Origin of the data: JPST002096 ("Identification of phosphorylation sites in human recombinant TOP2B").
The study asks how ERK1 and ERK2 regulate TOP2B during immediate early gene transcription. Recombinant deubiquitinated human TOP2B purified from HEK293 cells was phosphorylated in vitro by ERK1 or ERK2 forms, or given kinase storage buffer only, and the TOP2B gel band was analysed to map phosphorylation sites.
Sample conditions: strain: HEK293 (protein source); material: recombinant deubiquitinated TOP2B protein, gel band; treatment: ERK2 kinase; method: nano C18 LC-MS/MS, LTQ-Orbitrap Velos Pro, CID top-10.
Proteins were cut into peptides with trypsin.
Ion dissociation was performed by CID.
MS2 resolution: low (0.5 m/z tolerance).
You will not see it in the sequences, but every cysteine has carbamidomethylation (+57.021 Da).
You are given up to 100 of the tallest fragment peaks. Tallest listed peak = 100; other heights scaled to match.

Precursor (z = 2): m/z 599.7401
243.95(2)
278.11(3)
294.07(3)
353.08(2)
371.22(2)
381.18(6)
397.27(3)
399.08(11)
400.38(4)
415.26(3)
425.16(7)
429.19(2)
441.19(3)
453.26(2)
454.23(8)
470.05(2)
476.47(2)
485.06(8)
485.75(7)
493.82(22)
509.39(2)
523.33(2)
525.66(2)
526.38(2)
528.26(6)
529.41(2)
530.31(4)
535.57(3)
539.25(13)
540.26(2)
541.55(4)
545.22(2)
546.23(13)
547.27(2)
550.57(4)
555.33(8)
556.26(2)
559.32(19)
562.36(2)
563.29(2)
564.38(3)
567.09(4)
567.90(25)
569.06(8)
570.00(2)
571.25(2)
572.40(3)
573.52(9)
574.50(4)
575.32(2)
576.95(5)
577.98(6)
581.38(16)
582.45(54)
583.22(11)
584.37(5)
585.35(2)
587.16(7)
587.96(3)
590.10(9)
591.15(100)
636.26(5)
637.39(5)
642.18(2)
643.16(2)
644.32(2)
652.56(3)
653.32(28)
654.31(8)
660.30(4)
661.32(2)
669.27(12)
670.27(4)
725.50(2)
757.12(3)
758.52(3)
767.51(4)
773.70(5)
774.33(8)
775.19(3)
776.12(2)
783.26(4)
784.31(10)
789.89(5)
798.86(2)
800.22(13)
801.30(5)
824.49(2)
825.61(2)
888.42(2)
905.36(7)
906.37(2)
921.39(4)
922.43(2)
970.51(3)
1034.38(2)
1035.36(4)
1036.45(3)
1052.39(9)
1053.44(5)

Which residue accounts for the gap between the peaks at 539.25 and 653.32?
They sit 114.07 apart, and that matches asparagine (N) (residue mass 114.04).

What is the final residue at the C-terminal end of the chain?
K (lysine).

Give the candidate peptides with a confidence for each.
[Gln->pyro-Glu]-QTWM[Oxidation]NNMM[Oxidation]K (probable, 90%); alternatively [Gln->pyro-Glu]-QTWM[Oxidation]NNM[Oxidation]MK (unlikely, 10%)
These differ only in where the modification sits.

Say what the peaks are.
precursor-H2O²⁺ (591.15) | y5 (653.32) | y7²⁺ (493.82) | y4 (539.25) | b4 (546.23) | y6 (800.22) | b3 (399.08) | b8 (1052.39) | y5+i (654.31) | b6 (774.33) | b7 (905.36) | y3 (425.16) | b3-H2O (381.18) | b4-H2O (528.26) | b8+i (1053.44) | y6+i (801.30) | y5-NH3 (636.26) | b8-NH3 (1035.36) | b5 (660.30) | y6-NH3 (783.26) | b8-NH3+i (1036.45) | b6+i (775.19) | b4+i (547.27) | b4-H2O+i (529.41) | b7+i (906.37) | b5-H2O (642.18) | a3 (371.22) | b5+i (661.32) | y4+i (540.26) | b8-H2O (1034.38)

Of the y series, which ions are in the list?
y3, y4, y5, y6 and y7.

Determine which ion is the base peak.
The peak at m/z 591.15 comes from precursor-H2O²⁺, that is, the whole peptide after loss of water.

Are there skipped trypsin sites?
Count: 0.